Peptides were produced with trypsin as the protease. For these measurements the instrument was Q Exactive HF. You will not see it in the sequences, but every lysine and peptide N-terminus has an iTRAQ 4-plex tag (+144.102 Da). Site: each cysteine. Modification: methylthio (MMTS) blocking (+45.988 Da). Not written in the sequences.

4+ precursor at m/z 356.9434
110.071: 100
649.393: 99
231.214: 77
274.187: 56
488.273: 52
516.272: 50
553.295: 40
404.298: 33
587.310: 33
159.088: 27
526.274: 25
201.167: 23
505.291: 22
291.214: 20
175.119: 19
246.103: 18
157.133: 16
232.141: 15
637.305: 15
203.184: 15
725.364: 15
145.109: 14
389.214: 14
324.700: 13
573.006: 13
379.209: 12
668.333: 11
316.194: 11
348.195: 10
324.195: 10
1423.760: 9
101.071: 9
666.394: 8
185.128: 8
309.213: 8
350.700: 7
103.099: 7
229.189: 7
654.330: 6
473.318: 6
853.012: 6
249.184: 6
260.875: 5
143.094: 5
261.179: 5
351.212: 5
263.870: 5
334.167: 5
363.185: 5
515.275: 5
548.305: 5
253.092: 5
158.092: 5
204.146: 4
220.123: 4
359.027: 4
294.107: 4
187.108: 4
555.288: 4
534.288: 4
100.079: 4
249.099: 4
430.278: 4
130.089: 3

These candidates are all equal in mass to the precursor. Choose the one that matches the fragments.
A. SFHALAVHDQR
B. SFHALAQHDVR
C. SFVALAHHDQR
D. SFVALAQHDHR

B - SFHALAQHDVR. Matched b and y ions stand at 9 for A, 12 for B, 3 for C and 3 for D.

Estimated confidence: 99%
Identified fragments: 175.119 = y1 | 274.187 = y2 | 389.214 = y3 | 526.274 = y4 | 654.330 = y5 | 725.364 = y6 | 363.185 = y6²⁺ | 232.141 = b1 | 379.209 = b2 | 516.272 = b3 | 587.310 = b4 | 350.700 = b5²⁺ | 158.092 = y1-NH3 | 637.305 = y5-NH3 | 204.146 = a1 | 351.212 = a2 | 488.273 = a3 | 157.133 = internal AL-CO | 185.128 = internal AL | 253.092 = internal HD | 101.071 = imm(Q) | 110.071 = imm(H) | 145.109 = whole tag